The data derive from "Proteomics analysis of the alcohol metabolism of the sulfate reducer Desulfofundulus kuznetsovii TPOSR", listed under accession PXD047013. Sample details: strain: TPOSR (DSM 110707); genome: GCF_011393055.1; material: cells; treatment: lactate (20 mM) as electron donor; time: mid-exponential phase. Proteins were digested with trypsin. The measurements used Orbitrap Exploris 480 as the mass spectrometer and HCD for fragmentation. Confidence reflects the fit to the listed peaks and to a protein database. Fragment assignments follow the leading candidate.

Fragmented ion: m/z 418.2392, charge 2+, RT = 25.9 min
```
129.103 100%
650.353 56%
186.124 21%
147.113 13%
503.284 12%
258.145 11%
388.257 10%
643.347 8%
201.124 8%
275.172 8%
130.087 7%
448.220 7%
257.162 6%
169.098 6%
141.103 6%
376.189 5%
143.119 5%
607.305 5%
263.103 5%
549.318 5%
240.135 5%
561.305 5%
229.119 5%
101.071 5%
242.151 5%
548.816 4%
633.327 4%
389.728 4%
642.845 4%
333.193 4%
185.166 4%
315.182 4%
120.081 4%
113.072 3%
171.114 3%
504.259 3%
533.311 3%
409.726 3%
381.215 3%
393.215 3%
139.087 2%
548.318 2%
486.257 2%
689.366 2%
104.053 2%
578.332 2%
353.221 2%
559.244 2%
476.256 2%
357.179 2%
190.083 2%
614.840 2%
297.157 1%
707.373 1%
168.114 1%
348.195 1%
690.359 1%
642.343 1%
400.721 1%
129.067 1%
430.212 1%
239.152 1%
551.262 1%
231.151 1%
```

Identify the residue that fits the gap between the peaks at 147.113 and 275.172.
The peaks are 128.059 apart, matching glutamine (Q) with residue mass 128.059.

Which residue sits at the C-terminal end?
K, lysine.

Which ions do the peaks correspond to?
101.071 → imm Q
120.081 → imm F
129.103 → y1-H2O
130.087 → y1-NH3
147.113 → y1
168.114 → b2-H2O
169.098 → b2-NH3
186.124 → b2
201.124 → int DI-CO
229.119 → int DI
242.151 → int IQ
257.162 → y2-H2O
258.145 → y2-NH3
263.103 → int FD
275.172 → y2
315.182 → b3-H2O
333.193 → b3
357.179 → int DIQ
376.189 → int FDI
381.215 → y6-NH3^2
388.257 → y3
389.728 → y6^2
409.726 → precursor-NH3^2
430.212 → b4-H2O
448.220 → b4
486.257 → y4-NH3
503.284 → y4
533.311 → a5
561.305 → b5
633.327 → y5-NH3
650.353 → y5
689.366 → b6

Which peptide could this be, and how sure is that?
- GKFDIQK [0.99]

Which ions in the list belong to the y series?
y1, y2, y3, y4, y5 and y6.

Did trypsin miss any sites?
After K2; 1 in total.